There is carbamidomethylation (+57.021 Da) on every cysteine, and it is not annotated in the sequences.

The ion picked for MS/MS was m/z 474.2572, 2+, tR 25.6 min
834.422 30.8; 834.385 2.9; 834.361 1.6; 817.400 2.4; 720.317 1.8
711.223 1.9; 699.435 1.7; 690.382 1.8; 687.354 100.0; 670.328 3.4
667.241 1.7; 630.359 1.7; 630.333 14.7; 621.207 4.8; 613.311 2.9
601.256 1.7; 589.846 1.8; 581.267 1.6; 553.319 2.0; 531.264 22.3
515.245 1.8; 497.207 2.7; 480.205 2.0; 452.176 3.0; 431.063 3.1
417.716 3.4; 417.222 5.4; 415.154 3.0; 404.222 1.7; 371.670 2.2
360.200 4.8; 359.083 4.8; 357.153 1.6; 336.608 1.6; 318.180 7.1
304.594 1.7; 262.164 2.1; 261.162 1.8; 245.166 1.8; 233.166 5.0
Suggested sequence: LFGVNQNR (almost certain, 99%)
Mods: none
Elemental formula: C41H66N14O12
Calculated mass: 946.4985 Da
Intensity explained: 76%
Observed mass: 946.500 Da
Residues the ladder does not order: Q6-R8
Explained peaks: y_3 +QNR 417.222; y_4 +N 531.264; y_5 +V 630.333; y_6 +G 687.354; y_7 +F 834.422; y_7++ 417.716; b_2 +LF 261.162; b_3 +G 318.180; y_5-NH3 613.311; y_6-NH3 670.328; y_7-NH3 817.400; a_2 233.166; int. NQN 357.153

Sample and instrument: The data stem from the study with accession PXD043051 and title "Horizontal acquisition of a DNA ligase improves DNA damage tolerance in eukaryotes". The sample originates from Adineta vaga. Experimental condition: material: whole animal soluble protein extract. Digestion enzyme: trypsin. Data were collected on timsTOF Pro.